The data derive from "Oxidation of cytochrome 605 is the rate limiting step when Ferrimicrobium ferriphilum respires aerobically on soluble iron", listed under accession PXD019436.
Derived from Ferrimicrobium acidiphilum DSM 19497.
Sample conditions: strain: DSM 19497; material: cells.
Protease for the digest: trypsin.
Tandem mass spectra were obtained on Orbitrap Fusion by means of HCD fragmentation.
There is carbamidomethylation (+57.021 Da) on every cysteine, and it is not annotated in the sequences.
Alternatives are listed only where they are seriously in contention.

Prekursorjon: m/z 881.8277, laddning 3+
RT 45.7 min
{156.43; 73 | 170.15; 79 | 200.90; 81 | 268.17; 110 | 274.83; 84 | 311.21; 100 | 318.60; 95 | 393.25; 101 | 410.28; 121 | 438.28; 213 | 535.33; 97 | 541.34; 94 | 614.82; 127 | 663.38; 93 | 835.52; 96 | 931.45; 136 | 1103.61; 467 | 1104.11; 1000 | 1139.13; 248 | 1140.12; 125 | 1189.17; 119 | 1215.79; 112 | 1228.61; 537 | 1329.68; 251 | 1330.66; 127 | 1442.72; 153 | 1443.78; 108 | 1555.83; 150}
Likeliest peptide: GPIVAPQLQAIILTPLSPHM[+15.9949]LFDR [fairly high]
Elemental formula: C122H199N31O32S
Mass error: -0.2 ppm
Cleavages seen: 9 of 23
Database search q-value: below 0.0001
Protein match: NAD kinase (nadK, A0A0D8FXN1)
Measured neutral mass: 2642.461 Da
Stretches of unproven order: G1-I3, L8-I11, P15-S17, P18-R24
Identified fragments:
268.17  b3
410.28  a5
438.28  b5
535.33  b6
614.82  y10^2
663.38  b7
931.45  y7
1103.61  y19^2
1104.11  y19^2 isotope
1139.13  y20^2
1228.61  y10
1329.68  y11
1555.83  y13